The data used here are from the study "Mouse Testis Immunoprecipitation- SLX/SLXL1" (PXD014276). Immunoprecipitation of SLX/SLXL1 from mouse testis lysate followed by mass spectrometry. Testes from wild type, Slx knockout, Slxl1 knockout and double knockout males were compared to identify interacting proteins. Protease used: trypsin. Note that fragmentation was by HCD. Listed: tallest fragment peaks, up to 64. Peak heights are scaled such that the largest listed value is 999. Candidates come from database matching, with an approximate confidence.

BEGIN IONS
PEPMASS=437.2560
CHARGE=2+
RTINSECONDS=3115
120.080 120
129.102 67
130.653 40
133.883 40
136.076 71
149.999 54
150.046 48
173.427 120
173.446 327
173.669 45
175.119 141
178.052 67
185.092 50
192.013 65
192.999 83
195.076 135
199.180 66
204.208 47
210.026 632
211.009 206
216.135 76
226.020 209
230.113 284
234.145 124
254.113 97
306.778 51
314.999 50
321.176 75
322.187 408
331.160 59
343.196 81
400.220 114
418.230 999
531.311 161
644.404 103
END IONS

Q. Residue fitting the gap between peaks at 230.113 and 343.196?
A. The step is 113.083; leucine or isoleucine (L/I) has residue mass 113.084 and matches it.

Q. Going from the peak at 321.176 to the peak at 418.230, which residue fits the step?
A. The peaks are 97.054 apart, matching proline (P) with residue mass 97.053.

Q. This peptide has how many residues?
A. Its length is 8 residues.

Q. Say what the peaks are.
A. y2+ 234.145, y3+ 321.176, y4+ 418.230, y5+ 531.311, y6+ 644.404, b2+ 230.113, b3+ 343.196, y1-H2O+ 129.102, y2-H2O+ 216.135, y4-H2O+ 400.220

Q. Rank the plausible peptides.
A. TQLIPSSK (confidence 99%)

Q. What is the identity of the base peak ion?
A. m/z 418.230 is assigned as y4+, that is, the last 4 residues (PSSK), charge 1+.